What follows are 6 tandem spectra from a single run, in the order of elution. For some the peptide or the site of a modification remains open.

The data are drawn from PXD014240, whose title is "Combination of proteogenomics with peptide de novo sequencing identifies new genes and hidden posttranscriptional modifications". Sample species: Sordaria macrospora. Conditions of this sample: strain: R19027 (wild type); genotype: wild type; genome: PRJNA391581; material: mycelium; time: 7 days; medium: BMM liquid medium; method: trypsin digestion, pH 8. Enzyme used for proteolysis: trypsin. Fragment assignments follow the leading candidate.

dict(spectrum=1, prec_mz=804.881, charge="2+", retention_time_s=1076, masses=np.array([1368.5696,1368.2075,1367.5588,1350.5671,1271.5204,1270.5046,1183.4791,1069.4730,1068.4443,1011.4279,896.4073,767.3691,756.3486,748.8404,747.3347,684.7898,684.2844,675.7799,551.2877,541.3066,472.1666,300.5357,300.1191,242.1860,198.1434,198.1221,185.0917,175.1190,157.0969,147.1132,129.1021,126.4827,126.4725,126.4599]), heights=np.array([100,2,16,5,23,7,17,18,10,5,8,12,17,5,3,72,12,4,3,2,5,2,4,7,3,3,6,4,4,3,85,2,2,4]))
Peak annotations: 175.12 = y1 | 242.19 = b2 | 300.12 = int. PSN[Deamidated] | 472.17 = int. PSN[Deamidated]GD | 541.31 = b5 | 551.29 = y4 | 675.78 = y12-17^2 | 684.28 = y12^2 | 767.37 = y6 | 896.41 = y7 | 1011.43 = y8 | 1068.44 = y9 | 1183.48 = y10 | 1270.50 = y11 | 1350.57 = y12-17 | 1367.56 = y12
Top hit: LKPSN[Deamidated]GDESEFTQR
Estimated probability: 98%

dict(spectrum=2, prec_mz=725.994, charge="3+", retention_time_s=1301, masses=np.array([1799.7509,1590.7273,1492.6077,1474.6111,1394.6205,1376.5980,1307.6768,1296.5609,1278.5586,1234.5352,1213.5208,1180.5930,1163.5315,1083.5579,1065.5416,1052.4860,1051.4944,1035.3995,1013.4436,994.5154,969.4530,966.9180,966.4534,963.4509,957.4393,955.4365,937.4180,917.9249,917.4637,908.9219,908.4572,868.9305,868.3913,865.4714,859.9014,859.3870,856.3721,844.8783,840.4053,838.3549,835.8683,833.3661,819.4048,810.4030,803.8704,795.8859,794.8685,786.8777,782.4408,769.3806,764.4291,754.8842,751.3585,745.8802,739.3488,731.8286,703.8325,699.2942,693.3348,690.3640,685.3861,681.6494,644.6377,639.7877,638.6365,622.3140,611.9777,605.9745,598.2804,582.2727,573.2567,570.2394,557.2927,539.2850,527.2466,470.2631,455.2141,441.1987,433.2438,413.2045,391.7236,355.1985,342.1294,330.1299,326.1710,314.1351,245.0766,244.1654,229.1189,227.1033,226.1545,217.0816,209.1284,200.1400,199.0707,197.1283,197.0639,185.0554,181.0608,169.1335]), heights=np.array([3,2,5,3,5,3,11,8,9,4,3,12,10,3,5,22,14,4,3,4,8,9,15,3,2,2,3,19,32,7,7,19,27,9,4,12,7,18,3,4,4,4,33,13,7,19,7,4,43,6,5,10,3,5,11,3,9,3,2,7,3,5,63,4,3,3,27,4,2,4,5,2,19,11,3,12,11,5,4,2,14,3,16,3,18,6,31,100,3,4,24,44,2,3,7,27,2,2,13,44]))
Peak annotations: 169.13 = int. PV-28 | 197.13 = int. PV | 200.14 = int. AK | 217.08 = a2 | 226.15 = y2-18 | 227.10 = int. EP | 229.12 = int. VE | 244.17 = y2 | 245.08 = b2 | 314.14 = a3 | 326.17 = int. EPV | 330.13 = int. EEA | 342.13 = b3 | 355.20 = y3-18 | 391.72 = y7^2 | 413.20 = a4 | 433.24 = y8-98^2 | 441.20 = b4 | 455.21 = int. EPVE | 470.26 = y4 | 539.29 = y5-18 | 557.29 = y5 | 570.24 = b5 | 582.27 = y10^2 | 639.79 = y11^2 | 644.64 = y17^3 | 685.39 = y6 | 690.36 = y13-98^2 | 693.33 = prec-98^3 | 703.83 = y12^2 | 739.35 = y13^2 | 754.88 = y14-98^2 | 764.43 = y7-18 | 782.44 = y7 | 794.87 = y14-18^2 | 803.87 = y14^2 | 819.40 = y15-98^2 | 859.39 = y15-18^2 | 865.47 = y8-98 | 868.39 = y15^2 | 868.93 = y16-98^2 | 908.92 = y16-18^2 | 917.46 = y17-98^2 | 917.92 = y16^2 | 957.44 = y17-18^2 | 963.45 = y8 | 966.45 = y17^2 | 966.92 = b17^2 | 994.52 = y9-98 | 1013.44 = b9 | 1163.53 = y10 | 1180.59 = y11-98 | 1213.52 = b11 | 1278.56 = y11 | 1296.56 = b12-98
Top hit: DEPVEEAKDAET[Phospho]PKSPEPK
Estimated probability: 99%

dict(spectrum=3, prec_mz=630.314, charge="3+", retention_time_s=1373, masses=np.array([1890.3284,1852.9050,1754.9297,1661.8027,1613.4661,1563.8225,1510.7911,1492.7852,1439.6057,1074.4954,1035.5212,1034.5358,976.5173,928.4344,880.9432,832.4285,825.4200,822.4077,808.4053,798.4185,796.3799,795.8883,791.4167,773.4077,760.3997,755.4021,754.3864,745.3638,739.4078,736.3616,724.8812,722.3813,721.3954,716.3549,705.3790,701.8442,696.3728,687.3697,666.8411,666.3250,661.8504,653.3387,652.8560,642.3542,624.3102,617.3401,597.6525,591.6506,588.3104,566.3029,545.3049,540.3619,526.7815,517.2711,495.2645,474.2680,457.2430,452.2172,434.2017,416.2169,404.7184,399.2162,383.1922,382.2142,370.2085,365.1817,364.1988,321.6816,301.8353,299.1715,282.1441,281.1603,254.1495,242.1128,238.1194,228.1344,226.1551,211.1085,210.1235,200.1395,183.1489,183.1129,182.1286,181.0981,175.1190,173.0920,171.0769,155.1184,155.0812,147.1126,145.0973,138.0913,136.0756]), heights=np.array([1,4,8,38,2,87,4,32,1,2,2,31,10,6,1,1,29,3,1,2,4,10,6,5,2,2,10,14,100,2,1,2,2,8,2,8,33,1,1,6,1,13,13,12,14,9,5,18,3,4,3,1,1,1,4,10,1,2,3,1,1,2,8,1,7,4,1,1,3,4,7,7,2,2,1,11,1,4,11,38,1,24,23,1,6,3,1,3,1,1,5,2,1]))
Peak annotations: 145.10 = int. AT-28 | 155.08 = int. AT-18 | 173.09 = int. AT | 175.12 = y1 | 200.14 = a2 | 210.12 = b2-18 | 211.11 = b2-17 | 228.13 = b2 | 281.16 = b3-18 | 282.14 = b3-17 | 299.17 = b3 | 321.68 = y6^2 | 370.21 = y7^2 | 382.21 = b4-18 | 383.19 = b4-17 | 399.22 = b8-18^2 | 404.72 = y8-98^2 | 457.24 = y4-17 | 474.27 = y4 | 526.78 = b11-98^2 | 545.30 = y5 | 597.65 = prec-98^3 | 617.34 = y12-98^2 | 624.31 = prec-18^3 | 642.35 = y6 | 652.86 = y13-98^2 | 666.33 = y12^2 | 696.37 = y14-98^2 | 701.84 = y13^2 | 721.40 = y7-18 | 722.38 = y7-17 | 736.36 = y14-18^2 | 739.41 = y7 | 745.36 = y14^2 | 795.89 = y15^2 | 798.42 = b8-17 | 822.41 = y16-18^2 | 880.94 = y17^2 | 976.52 = y10-98 | 1074.50 = y10 | 1492.79 = y15-98 | 1563.82 = y16-98 | 1661.80 = y16
Top hit: QVATSATRPAS[Phospho]PPAPTTR
Estimated probability: 98%

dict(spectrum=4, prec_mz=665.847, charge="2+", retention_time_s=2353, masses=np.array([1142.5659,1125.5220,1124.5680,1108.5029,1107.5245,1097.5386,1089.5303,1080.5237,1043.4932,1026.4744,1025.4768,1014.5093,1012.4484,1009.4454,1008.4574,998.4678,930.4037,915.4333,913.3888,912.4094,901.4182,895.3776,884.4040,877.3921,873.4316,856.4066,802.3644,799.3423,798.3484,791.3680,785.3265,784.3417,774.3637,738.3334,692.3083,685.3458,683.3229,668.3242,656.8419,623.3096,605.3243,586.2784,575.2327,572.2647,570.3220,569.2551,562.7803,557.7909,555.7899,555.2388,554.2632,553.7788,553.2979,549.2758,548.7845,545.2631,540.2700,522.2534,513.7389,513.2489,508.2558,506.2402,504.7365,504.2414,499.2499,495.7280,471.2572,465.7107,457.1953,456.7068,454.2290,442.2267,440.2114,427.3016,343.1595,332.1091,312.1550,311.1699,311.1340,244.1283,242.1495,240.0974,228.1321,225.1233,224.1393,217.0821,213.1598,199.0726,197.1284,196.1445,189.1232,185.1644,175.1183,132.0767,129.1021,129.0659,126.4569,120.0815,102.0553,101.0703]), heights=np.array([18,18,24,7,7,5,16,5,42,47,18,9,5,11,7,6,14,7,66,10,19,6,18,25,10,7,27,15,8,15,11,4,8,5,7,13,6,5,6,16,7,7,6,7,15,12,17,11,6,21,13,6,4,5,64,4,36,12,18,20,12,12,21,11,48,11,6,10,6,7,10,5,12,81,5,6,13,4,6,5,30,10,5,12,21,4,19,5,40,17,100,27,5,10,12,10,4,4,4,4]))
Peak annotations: 101.07 = a1 | 102.06 = E immonium | 185.16 = int. LV-28 | 189.12 = y2 | 199.07 = int. SE-18 | 213.16 = int. LV | 217.08 = int. SE | 224.14 = b2-18 | 225.12 = b2-17 | 228.13 = int. NL | 242.15 = b2 | 244.13 = int. DK | 311.17 = b3-18 | 312.16 = b3-17 | 332.11 = int. SED | 343.16 = int. DNL | 440.21 = b4-18 | 442.23 = int. DNLV | 456.71 = b8-18^2 | 457.20 = b8-17^2 | 465.71 = b8^2 | 471.26 = int. KDNL | 513.25 = b9-18^2 | 513.74 = b9-17^2 | 522.25 = b9^2 | 555.24 = b5-18 | 562.78 = b10-18^2 | 656.84 = prec-18^2 | 799.34 = b7-17 | 912.41 = b8-18 | 913.39 = b8-17 | 930.40 = b8 | 1025.48 = b9-18 | 1026.47 = b9-17 | 1043.49 = b9 | 1089.53 = y10 | 1124.57 = b10-18 | 1142.57 = b10
Top hit: QLSEDKDNLVIG
Estimated probability: 70%

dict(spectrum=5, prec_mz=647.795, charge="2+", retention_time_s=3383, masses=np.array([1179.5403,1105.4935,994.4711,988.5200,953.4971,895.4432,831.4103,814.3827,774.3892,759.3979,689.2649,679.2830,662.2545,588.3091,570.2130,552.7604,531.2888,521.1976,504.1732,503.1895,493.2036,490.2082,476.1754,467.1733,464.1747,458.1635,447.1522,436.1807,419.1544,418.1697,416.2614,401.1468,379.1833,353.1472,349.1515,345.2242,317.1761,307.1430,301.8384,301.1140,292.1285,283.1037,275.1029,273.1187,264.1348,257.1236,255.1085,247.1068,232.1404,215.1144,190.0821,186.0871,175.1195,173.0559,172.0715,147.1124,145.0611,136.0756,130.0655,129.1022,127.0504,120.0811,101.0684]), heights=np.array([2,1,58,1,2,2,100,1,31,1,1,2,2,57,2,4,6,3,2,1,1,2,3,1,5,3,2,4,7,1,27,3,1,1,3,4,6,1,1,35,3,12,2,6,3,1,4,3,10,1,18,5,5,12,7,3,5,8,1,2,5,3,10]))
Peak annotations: 136.08 = Y immonium | 145.06 = a2 | 173.06 = b2 | 175.12 = y1 | 186.09 = int. GQ | 215.11 = y2-17 | 232.14 = y2 | 264.13 = int. QY-28 | 273.12 = a3 | 283.10 = b3-18 | 292.13 = int. QY | 301.11 = b3 | 345.22 = y3 | 349.15 = int. GQY | 379.18 = y7-17^2 | 416.26 = y4 | 436.18 = a4 | 447.15 = b4-17 | 464.17 = b4 | 493.20 = a5 | 503.19 = b5-18 | 504.17 = b5-17 | 521.20 = b5 | 531.29 = y5 | 552.76 = y10-18^2 | 588.31 = y6 | 689.26 = b6-18 | 774.39 = y7 | 814.38 = y8-17 | 831.41 = y8 | 994.47 = y9
Top hit: N[Deamidated]GQYGWGDALGR
Estimated probability: 98%

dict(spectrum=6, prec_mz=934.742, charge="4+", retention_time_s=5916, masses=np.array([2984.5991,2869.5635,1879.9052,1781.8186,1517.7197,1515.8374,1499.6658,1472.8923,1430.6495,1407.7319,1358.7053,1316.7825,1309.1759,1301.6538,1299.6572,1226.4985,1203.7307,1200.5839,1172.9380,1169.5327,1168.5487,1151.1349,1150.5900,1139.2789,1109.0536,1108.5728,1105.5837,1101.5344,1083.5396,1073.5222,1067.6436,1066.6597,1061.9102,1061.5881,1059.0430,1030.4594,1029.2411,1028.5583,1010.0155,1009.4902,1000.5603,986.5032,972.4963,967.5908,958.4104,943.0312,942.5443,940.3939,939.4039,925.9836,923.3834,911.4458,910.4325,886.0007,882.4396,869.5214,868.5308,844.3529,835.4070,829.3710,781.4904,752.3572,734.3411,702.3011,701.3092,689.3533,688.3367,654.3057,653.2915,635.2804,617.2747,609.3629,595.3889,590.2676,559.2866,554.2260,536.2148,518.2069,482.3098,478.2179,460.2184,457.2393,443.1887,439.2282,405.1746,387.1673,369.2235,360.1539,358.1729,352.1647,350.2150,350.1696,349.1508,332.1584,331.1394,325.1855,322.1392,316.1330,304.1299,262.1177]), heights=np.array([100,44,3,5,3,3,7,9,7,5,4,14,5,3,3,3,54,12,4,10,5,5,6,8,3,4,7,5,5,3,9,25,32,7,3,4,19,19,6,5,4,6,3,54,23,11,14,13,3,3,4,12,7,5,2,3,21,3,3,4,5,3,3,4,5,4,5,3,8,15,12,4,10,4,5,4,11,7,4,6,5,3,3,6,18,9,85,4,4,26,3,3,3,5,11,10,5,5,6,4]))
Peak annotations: 262.12 = int. FN | 304.13 = b3-18 | 322.14 = b3 | 369.22 = y3 | 405.17 = b4-18 | 482.31 = y4 | 536.21 = b5-18 | 554.23 = b5 | 595.39 = y5 | 635.28 = b6-18 | 653.29 = b6 | 734.34 = b7-18 | 752.36 = b7 | 781.49 = y7 | 868.53 = y8 | 942.54 = y19^2 | 967.59 = y9 | 1028.56 = y30^3 | 1061.59 = y31^3 | 1066.66 = y10 | 1203.73 = y11 | 1316.78 = y12 | 1472.89 = y14 | 2869.56 = y28 | 2984.60 = y29
Top hit: GYTTMVVN[Deamidated]GFNRPSVLDGPAADGVIHVVSSVLIPPR
Estimated probability: 75%
Also possible: GYTTMVVNGFN[Deamidated]RPSVLDGPAADGVIHVVSSVLIPPR (5%)
The peaks do not settle the modification site.